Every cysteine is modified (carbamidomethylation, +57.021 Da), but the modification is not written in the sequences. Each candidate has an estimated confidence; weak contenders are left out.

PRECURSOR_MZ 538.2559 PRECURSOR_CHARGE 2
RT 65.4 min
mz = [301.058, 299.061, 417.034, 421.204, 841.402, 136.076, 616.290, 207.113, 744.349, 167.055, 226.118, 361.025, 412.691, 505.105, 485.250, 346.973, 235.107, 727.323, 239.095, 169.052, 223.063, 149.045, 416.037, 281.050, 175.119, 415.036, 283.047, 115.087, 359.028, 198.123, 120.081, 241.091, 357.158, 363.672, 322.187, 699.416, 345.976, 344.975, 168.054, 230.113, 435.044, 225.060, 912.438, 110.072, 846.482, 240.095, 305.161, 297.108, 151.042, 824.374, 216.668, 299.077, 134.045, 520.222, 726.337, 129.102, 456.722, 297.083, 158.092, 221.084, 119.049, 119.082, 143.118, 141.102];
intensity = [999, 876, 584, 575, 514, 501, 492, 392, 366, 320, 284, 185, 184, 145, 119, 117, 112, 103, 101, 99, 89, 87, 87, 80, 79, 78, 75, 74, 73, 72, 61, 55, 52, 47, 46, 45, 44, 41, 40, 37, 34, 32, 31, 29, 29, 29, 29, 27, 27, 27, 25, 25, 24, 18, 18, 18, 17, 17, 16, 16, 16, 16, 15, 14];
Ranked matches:
1. YAPQMYFR (0.99)
Elemental formula: C51H70N12O12S | Mass error: +1.4 ppm | Matched intensity: 46% | Species: Phaffia rhodozyma | Residues whose order the peaks leave open: none
Interpreted peaks: 120.08 (immonium F); 136.08 (immonium Y); 158.09 (y1-NH3); 175.12 (y1); 198.12 (int. PQ-CO); 207.11 (a2); 226.12 (int. PQ); 235.11 (b2); 305.16 (y2-NH3); 322.19 (y2); 357.16 (int. PQM); 412.69 (y6-NH3++); 421.20 (y6++); 456.72 (y7++); 485.25 (y3); 520.22 (int. PQMY); 616.29 (y4); 727.32 (y5-NH3); 744.35 (y5); 824.37 (y6-NH3); 841.40 (y6); 912.44 (y7)

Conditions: Source organism: Phaffia rhodozyma. Peptides were produced with trypsin as the protease. The fragmentation method was HCD, and the measurements were made on Q Exactive HF-X.